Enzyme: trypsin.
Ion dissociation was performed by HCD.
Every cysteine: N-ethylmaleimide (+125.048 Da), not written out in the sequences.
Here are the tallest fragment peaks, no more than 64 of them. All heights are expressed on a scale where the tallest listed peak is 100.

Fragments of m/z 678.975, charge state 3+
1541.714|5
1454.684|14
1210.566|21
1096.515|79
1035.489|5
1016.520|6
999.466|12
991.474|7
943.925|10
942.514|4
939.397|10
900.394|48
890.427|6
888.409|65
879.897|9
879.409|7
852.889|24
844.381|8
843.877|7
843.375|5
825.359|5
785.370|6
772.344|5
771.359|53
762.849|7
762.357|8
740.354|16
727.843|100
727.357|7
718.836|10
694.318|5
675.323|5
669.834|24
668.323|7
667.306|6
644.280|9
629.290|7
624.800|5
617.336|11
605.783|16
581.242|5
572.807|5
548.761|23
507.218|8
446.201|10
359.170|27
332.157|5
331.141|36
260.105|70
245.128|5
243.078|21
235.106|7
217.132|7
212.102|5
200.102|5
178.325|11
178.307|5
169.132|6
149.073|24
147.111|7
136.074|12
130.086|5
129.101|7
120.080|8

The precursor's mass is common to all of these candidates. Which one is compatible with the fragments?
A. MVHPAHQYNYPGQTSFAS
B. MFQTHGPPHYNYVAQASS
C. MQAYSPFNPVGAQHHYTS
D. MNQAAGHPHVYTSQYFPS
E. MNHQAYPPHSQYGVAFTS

The answer is C. Counting the matched b and y ions gives 1 for A, 1 for B, 21 for C, 1 for D and 4 for E.

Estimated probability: 99%
Peak identities: 727.843 (y13^2); 1096.515 (y10); 260.105 (b2); 888.409 (y16^2); 771.359 (y14^2); 900.394 (y8); 331.141 (b3); 359.170 (int. PFN); 852.889 (y15^2); 548.761 (y10^2); 1210.566 (y11); 243.078 (b2-17); 605.783 (y11^2); 1454.684 (y13); 999.466 (y9); 136.074 (imm. Y); 943.925 (y17-17^2); 939.397 (b8); 718.836 (y13-18^2); 446.201 (int. SPFN); 879.897 (y16-17^2); 644.280 (y5); 762.357 (y14-18^2); 844.381 (y15-17^2); 507.218 (y4); 120.080 (imm. F); 217.132 (int. PF-28); 762.849 (y14-17^2); 843.877 (y15-18^2); 235.106 (int. AY); 879.409 (y16-18^2); 581.242 (b5); 843.375 (y7); 212.102 (int. NP); 825.359 (b7); 245.128 (int. PF); 1541.714 (y14); 772.344 (y6); 200.102 (int. QA); 332.157 (int. SPF)